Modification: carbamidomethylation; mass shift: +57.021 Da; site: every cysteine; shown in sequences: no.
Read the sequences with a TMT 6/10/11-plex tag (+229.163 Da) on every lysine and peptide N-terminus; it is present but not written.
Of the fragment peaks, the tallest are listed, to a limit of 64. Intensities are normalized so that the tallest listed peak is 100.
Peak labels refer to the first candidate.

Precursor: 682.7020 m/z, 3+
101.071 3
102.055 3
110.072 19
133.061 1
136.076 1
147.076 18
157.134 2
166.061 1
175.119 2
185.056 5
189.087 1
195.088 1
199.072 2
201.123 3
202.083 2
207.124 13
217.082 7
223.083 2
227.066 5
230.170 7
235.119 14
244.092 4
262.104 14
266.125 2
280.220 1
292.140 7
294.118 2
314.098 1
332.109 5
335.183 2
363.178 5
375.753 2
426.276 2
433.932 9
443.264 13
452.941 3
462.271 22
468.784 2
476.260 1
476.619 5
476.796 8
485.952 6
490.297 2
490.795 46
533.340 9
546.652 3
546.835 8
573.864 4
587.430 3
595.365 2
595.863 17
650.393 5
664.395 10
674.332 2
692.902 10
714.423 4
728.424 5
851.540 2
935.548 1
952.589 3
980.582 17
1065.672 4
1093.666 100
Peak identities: y(1) +Q = 147.076, y(2) +D = 262.104, b(1) +K = 587.430, b(2)^2+ +Y = 375.753, b(3) +T = 851.540, b(3)^2+ = 426.276, b(4) +E = 980.582, b(4)^2+ = 490.795, b(5) +L = 1093.666, b(6)^2+ +P = 595.863, b(7)^2+ +H = 664.395, b(8)^2+ +G = 692.902, b(9)^2+ +A = 728.424, y(2)-H2O = 244.092, a(4) = 952.589, a(5) = 1065.672, int SE-CO = 189.087, int HG = 195.088, int SE-H2O = 199.072, int IS = 201.123, int PH-CO = 207.124, int SE = 217.082, int PH = 235.119, int HGA = 266.125, int PHG = 292.140, int SED-H2O = 314.098, int SED = 332.109, int PHGA = 363.178, int PHGAI = 476.260, imm. Q = 101.071, imm. E = 102.055, imm. H = 110.072, imm. Y = 136.076, intact tag = 230.170
Likeliest peptide: KYTELPHGAISEDQ (near certain)
Modified residues: only the fixed ones
Error: +0.3 ppm
Matched intensity: 72%
Bonds covered: 11 of 13
From protein: dCTP pyrophosphatase 1 (DCTPP1, Q9H773)
Observed mass: 2045.084 Da
Specificity: one end was not made by the enzyme
Order not shown by the fragments: I10-E12

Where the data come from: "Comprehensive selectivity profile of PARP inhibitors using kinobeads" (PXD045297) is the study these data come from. The sample under study is from Homo sapiens. The sample: material: lysate mix of HEK293, K-562, HepG2 cells and placenta; method: kinobeads pull-down, TMT labelled. Digestion protease: trypsin.